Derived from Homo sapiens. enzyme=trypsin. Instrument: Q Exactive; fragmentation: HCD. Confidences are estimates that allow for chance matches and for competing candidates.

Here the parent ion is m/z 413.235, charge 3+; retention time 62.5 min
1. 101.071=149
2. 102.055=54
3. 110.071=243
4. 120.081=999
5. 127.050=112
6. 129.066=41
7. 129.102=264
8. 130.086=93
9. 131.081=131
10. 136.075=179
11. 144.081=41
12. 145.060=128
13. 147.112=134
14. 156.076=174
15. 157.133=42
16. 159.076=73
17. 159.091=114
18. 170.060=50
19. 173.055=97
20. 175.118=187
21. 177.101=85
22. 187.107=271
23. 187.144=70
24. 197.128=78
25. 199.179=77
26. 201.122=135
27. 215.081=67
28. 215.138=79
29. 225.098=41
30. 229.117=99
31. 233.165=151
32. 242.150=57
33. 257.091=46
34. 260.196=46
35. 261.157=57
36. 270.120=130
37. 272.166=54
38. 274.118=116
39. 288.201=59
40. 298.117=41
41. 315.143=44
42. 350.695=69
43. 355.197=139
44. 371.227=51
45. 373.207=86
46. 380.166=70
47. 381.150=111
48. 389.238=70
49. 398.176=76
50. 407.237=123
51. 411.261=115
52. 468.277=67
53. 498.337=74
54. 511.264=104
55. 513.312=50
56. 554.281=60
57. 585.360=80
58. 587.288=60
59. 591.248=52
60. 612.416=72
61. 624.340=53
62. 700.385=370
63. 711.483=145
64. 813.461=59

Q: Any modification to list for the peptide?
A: The answer is no.

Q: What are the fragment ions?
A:
156.076: y1
270.120: y2
398.176: y3
511.264: y4
624.340: y5
159.076: b2
373.207: b4
127.050: y2-NH3^2
380.166: y3-H2O
381.150: y3-NH3
355.197: b4-H2O
468.277: b5-H2O
131.081: a2
407.237: p-H2O^3
101.071: immonium Q
110.071: immonium H

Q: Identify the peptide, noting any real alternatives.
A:
  SALTIQLIQNH (prob. 99%)

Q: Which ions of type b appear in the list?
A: b2 and b4.